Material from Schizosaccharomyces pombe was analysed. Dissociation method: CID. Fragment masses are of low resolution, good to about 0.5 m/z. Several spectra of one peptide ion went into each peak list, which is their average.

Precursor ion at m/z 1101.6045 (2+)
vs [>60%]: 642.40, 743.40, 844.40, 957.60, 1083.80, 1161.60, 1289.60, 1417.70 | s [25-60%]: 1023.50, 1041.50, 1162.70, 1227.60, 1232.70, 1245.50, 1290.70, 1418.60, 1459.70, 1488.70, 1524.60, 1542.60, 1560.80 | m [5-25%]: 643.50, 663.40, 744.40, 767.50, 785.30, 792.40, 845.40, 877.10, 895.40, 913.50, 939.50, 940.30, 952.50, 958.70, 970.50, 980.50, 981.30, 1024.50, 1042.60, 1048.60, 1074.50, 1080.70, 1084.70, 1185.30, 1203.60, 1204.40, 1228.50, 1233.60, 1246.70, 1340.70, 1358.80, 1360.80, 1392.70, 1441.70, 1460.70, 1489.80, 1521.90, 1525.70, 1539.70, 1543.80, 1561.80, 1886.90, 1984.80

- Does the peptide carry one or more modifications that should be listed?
  No.

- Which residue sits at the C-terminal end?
  K, that is, lysine.

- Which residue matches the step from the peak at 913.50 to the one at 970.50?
  The gap equals 57.00 and corresponds to glycine (G), which has a residue mass of 57.02.

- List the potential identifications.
  * ELITGSLAGAGAGFLTTPLDVAK [confident]

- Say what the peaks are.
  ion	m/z
y6	642.40
y6+i	643.50
y7	743.40
y7+i	744.40
b8-18	767.50
b8	785.30
y17-18^2	792.40
y8	844.40
y8+i	845.40
b10-18	895.40
b10	913.50
y9-18	939.50
b11-18	952.50
y9	957.60
y9+i	958.70
b11	970.50
y21^2	980.50
b12-18	1023.50
b12-18+i	1024.50
b12	1041.50
b12+i	1042.60
y11	1161.60
y11+i	1162.70
b14-18	1227.60
b14-18+i	1228.50
y12	1232.70
y12+i	1233.60
b14	1245.50
b14+i	1246.70
y13	1289.60
y13+i	1290.70
b15-18	1340.70
b15	1358.80
y14	1360.80
y15	1417.70
y15+i	1418.60
b16-18	1441.70
b16	1459.70
b16+i	1460.70
y16	1488.70
y16+i	1489.80
b17	1560.80
b17+i	1561.80

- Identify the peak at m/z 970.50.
  For m/z 970.50, the assignment is b11: the first 11 residues (ELITGSLAGAG), charge 1+.

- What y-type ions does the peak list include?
  y6, y7, y8, y9, y11, y12, y13, y14, y15, y16 and y21.

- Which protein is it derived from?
  Uncharacterized mitochondrial carrier C1442.03 (SPCC1442.03, Q76PC3), residues 217 to 239.